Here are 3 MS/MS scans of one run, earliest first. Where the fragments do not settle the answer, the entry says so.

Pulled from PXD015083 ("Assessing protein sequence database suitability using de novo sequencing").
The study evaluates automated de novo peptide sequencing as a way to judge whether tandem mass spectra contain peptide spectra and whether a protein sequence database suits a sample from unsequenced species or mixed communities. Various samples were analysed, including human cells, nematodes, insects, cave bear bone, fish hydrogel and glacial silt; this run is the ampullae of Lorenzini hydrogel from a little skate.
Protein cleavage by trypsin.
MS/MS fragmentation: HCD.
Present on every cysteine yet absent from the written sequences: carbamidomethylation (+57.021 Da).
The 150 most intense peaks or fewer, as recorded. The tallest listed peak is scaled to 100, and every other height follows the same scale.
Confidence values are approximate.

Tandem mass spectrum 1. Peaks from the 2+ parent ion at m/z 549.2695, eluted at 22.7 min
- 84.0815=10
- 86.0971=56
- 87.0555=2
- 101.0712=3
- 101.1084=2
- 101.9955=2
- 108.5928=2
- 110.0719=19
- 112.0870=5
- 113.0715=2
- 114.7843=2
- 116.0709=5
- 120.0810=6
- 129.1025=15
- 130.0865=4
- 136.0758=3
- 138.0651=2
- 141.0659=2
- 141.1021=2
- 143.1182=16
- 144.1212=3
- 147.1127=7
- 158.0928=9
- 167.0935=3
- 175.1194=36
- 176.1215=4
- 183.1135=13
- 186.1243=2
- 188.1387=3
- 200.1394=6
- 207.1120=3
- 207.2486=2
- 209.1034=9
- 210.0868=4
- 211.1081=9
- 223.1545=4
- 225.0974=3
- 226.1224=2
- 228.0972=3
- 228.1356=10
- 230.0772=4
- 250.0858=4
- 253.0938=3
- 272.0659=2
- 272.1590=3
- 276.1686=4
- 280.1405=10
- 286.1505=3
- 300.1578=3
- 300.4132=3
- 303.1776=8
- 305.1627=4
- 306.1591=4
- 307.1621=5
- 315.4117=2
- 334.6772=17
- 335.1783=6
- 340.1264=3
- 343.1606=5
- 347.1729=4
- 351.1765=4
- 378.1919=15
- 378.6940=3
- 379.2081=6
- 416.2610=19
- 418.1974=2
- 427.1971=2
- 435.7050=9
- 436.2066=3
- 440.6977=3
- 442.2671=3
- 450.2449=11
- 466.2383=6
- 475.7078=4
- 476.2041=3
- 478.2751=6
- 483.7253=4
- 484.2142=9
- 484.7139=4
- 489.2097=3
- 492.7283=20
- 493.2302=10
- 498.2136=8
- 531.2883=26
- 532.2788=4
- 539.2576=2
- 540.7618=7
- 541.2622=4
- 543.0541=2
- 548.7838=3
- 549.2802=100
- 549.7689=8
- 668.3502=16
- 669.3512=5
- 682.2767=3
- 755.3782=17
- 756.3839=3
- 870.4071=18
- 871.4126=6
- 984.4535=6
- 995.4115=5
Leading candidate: no peptide assigned

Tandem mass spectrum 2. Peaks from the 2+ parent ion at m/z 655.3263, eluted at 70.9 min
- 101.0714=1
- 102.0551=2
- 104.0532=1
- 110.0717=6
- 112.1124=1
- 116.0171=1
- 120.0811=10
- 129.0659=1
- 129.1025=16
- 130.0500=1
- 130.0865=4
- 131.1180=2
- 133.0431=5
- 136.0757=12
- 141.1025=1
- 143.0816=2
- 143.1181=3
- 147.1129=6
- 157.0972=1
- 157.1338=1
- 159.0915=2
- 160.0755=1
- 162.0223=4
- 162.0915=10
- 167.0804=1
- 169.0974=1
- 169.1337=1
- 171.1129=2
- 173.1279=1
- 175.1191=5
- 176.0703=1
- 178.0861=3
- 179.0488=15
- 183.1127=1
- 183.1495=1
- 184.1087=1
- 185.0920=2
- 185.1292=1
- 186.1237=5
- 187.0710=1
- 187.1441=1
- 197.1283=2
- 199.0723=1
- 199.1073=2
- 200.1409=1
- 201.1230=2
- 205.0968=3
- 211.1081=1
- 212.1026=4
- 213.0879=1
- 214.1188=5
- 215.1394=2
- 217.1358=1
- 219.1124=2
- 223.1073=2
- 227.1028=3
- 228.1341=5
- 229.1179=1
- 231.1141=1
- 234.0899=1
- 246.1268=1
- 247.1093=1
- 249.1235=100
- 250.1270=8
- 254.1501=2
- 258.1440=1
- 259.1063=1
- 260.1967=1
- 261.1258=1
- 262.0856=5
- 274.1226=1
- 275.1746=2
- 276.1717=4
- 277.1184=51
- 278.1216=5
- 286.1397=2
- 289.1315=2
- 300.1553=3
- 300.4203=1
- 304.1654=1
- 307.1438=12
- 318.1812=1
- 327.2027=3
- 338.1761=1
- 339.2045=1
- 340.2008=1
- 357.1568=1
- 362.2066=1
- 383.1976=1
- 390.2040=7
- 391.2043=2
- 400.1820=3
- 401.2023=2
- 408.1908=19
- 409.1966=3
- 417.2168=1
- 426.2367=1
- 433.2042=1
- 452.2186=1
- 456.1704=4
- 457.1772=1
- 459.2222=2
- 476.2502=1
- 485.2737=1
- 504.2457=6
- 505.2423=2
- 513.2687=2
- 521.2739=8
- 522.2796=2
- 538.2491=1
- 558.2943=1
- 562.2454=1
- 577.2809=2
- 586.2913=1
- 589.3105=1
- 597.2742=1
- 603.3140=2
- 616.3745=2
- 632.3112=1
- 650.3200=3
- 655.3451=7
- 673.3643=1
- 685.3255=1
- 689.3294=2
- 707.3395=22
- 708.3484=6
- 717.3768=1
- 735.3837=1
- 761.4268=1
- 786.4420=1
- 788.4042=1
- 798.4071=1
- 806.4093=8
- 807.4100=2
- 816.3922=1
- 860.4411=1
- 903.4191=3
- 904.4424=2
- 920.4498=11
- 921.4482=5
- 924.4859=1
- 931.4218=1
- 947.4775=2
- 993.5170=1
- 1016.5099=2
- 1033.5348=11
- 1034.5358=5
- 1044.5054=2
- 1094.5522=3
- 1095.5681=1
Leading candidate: [Delta:H(2)C(2)]-SYLNVGEITCK
How sure: 85%
Runners-up: none of these (confidence 15%)
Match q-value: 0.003; From protein: Transcobalamin 1 (TCN1, A0A0B4UD87)
Peak identities: 147.1129 is y1 +K, 307.1438 is y2 +C, 408.1908 is y3 +T, 521.2739 is y4 +I, 650.3200 is y5 +E, 707.3395 is y6 +G, 806.4093 is y7 +V, 920.4498 is y8 +N, 1033.5348 is y9 +L, 277.1184 is b2 +[Delta:H(2)C(2)]-SY, 390.2040 is b3 +L, 504.2457 is b4 +N, 603.3140 is b5 +V, 129.1025 is y1-H2O, 130.0865 is y1-NH3, 289.1315 is y2-H2O, 632.3112 is y5-H2O, 689.3294 is y6-H2O, 788.4042 is y7-H2O, 903.4191 is y8-NH3, 452.2186 is y8-NH3++, 1016.5099 is y9-NH3, 259.1063 is b2-H2O, 586.2913 is b5-NH3, 249.1235 is a2, 362.2066 is a3, 476.2502 is a4, 157.0972 is VG internal, 186.1237 is NV-CO internal, 187.0710 is GE internal, 187.1441 is IT-CO internal, 197.1283 is IT-H2O internal, 200.1409 is LN-CO internal, 214.1188 is NV internal, 215.1394 is IT internal, 228.1341 is LN internal, 234.0899 is TC-CO internal, 262.0856 is TC internal, 286.1397 is VGE internal, 300.1553 is GEI internal, 327.2027 is LNV internal, 400.1820 is NVGE internal, 401.2023 is GEIT internal, 102.0551 is immonium E, 133.0431 is immonium C(cam), 136.0757 is immonium Y, 250.1270 is a2 13C, 278.1216 is b2 13C, 391.2043 is b3 13C, 409.1966 is y3 13C, 522.2796 is y4 13C, 708.3484 is y6 13C, 807.4100 is y7 13C, 921.4482 is y8 13C, 1034.5358 is y9 13C

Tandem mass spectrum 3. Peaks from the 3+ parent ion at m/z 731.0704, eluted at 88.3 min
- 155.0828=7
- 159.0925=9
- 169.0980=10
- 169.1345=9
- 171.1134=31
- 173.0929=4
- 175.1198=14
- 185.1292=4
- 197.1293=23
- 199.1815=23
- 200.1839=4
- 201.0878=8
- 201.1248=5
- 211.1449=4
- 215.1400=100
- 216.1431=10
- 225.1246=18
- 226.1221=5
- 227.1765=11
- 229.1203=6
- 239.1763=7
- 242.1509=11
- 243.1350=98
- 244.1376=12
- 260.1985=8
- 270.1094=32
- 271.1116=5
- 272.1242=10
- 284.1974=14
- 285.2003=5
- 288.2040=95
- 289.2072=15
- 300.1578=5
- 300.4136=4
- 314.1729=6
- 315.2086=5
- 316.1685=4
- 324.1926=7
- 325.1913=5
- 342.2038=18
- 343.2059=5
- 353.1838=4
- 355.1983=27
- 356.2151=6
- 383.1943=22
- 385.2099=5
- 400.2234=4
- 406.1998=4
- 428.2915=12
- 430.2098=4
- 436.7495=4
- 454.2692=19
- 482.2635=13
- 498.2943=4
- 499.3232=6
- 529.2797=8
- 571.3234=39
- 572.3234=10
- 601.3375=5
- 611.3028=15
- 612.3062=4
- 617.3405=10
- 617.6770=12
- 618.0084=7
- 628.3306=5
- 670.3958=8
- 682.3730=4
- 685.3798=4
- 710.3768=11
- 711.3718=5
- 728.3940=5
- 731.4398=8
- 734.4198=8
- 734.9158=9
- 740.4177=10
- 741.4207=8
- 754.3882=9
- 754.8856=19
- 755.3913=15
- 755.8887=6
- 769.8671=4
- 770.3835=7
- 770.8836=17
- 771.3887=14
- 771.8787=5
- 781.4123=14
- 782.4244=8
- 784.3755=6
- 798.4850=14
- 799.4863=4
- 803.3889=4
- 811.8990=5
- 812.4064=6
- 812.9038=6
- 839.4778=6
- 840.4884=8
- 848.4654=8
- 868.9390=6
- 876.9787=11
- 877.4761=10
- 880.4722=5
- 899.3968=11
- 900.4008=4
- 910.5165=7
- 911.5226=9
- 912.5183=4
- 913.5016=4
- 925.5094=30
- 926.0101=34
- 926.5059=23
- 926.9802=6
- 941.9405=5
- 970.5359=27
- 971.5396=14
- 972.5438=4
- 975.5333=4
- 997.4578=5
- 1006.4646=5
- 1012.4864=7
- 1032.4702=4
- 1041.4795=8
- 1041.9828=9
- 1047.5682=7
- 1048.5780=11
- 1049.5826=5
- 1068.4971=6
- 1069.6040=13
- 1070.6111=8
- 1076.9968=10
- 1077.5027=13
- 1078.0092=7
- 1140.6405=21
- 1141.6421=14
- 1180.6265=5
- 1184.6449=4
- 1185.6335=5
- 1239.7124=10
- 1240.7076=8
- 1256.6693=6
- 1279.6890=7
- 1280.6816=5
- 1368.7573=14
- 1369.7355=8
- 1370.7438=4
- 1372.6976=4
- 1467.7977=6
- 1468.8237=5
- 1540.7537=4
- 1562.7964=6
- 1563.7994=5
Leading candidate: no peptide assigned